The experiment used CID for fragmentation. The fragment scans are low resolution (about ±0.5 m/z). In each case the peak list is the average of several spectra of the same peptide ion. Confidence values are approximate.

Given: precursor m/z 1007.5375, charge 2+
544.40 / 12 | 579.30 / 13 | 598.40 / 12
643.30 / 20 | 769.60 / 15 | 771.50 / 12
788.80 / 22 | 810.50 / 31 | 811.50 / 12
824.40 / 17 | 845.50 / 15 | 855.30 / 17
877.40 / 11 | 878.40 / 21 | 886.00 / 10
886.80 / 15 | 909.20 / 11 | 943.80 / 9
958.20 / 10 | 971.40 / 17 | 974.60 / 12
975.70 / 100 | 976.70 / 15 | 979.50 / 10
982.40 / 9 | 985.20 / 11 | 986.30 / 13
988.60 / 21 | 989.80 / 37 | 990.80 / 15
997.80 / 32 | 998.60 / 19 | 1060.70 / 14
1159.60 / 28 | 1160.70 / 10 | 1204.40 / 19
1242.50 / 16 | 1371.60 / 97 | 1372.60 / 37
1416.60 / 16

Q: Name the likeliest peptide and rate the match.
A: VPEM(+15.99)AVPDVHLPDIQLPK
Confidence: firm
Lower-ranked matches: none in contention

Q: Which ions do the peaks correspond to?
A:
* 598.40 = y5
* 810.50 = y7 +PD
* 1060.70 = y9 +HL
* 1159.60 = y10 +V
* 1371.60 = y12 +PD
* 771.50 = y14^2 +AV
* 958.20 = y17^2 +PEM(+15.99)
* 544.40 = b5
* 643.30 = b6 +V
* 855.30 = b8 +PD
* 1204.40 = b11 +VHL
* 1416.60 = b13 +PD
* 886.00 = b16^2 +IQL
* 811.50 = y7 13C
* 1160.70 = y10 13C
* 1372.60 = y12 13C

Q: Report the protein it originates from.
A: Periaxin (Prx, Q63425), residues 544 to 561.

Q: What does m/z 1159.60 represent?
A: m/z 1159.60 is due to y10, that is, the last 10 residues (VHLPDIQLPK), charge 1+.

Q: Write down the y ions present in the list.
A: y5, y7, y9, y10, y12, y14 and y17.

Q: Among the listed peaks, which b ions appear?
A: b5, b6, b8, b11, b13 and b16.